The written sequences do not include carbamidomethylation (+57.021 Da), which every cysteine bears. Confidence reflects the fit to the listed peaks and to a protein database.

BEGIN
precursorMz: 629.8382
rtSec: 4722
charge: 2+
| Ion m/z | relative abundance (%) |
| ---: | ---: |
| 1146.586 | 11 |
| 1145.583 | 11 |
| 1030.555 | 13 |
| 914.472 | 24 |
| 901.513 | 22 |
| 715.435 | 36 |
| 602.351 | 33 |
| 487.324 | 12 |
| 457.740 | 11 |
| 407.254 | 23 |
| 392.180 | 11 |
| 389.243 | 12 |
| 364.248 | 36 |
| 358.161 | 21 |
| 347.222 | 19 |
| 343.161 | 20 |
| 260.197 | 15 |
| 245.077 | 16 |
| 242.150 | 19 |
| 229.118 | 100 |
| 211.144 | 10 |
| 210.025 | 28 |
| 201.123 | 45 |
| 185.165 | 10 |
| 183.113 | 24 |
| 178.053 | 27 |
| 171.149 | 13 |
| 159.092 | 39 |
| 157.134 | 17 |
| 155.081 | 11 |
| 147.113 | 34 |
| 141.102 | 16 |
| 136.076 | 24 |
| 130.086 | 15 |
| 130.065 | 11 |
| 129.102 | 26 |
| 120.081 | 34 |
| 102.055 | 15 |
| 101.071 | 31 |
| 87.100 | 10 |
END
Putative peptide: LDEWLDNLIK
Assignment confidence: very high, 99%
Other contenders: none
PTMs: none
Formula: C58H91N13O18
Bonds covered: 8 of 9
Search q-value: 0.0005
Taxon: Porites lobata
Measured neutral mass: 1257.662 Da
Fragment annotation: 102.055: immonium E, 129.102: y1-H2O, 130.086: y1-NH3, 147.113: y1, 159.092: immonium W, 201.123: a2, 229.118: b2, 245.077: int(DE), 260.197: y2, 343.161: int(LDN), 358.161: b3, 487.324: y4, 602.351: y5, 715.435: y6, 901.513: y7, 1030.555: y8, 1145.583: y9, 1146.586: y9 isotope

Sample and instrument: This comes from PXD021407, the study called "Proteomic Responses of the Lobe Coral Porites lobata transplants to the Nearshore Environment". Sample: Porites lobata. Recorded for this sample: material: coral fragment; extract: host S9 post-mitochondrial protein fraction, tryptic digest. Proteins were cut into peptides with trypsin. Peptides were fragmented with HCD and the spectra were recorded on Q Exactive.